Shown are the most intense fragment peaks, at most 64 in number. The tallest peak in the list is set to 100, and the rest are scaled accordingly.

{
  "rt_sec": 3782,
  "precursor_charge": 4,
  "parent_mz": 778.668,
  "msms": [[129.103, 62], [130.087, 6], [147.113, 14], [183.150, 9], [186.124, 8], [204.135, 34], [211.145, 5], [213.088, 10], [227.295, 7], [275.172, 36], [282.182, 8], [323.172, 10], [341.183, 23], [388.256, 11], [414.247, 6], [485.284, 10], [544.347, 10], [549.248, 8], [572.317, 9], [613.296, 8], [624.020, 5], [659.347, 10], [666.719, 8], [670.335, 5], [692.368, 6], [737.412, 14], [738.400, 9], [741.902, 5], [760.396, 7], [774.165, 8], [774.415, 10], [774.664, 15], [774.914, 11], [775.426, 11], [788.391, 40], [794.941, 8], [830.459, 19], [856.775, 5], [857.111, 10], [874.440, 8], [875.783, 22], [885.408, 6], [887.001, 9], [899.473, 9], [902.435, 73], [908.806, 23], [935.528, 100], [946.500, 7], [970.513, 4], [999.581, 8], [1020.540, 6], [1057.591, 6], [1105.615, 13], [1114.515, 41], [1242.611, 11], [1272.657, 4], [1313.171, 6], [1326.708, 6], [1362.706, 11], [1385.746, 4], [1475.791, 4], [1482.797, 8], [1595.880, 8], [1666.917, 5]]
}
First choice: RSAVASSENPDKPIALAVERPTYDGVIAGK
Probability correct: 99%
Could also be: none
Mods: none
Chemical formula: C135H223N39O45
Matched intensity: 91%
Backbone bonds with an ion: 19 of 29
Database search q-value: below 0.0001
From protein: Coiled-coil domain-containing protein 86 (At2g31410, Q9SIC8)
Position in protein: 51-80
Measured neutral mass: 3110.643 Da
Fragment assignments: 147.113 is y1, 204.135 is y2, 275.172 is y3, 388.256 is y4, 544.347 is y6, 1020.540 is y10, 1475.791 is y14, 738.400 is y14^2, 794.941 is y15^2, 830.459 is y16^2, 887.001 is y17^2, 935.528 is y18^2, 624.020 is y18^3, 999.581 is y19^2, 666.719 is y19^3, 1105.615 is y21^2, 737.412 is y21^3, 775.426 is y22^3, 414.247 is b4, 485.284 is b5, 572.317 is b6, 659.347 is b7, 788.391 is b8, 902.435 is b9, 1114.515 is b11, 1242.611 is b12, 670.335 is b13^2, 856.775 is b24^3, 1313.171 is b25^2, 875.783 is b25^3, 1362.706 is b26^2, 908.806 is b26^3, 946.500 is b27^3, 129.103 is y1-H2O, 130.087 is y1-NH3, 186.124 is y2-H2O, 885.408 is b9-NH3, 549.248 is b11-NH3^2, 613.296 is b12-NH3^2, 760.396 is a8, 874.440 is a9, 774.165 is prec-H2O^4, 774.415 is prec-NH3^4, 183.150 is PI-CO internal, 211.145 is PI internal, 213.088 is PD internal, 282.182 is PIA internal, 341.183 is PDK internal, 774.664 is prec-NH3^4 M+1, 774.914 is prec-NH3^4 M+2, 857.111 is b24^3 M+1

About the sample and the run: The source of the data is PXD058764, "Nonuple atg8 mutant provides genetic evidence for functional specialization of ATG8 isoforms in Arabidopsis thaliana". Derived from Arabidopsis thaliana. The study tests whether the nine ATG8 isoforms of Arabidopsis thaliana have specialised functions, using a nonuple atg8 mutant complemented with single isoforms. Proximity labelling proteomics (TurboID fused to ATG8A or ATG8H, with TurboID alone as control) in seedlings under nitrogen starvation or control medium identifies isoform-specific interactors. Experimental condition: strain: Col-0; material: seedlings, 7-day-old; extract: streptavidin pull-down of biotinylated proteins, on-bead trypsin digest. The digesting enzyme was trypsin. Peptides were fragmented with HCD and the spectra were recorded on Orbitrap Exploris 480.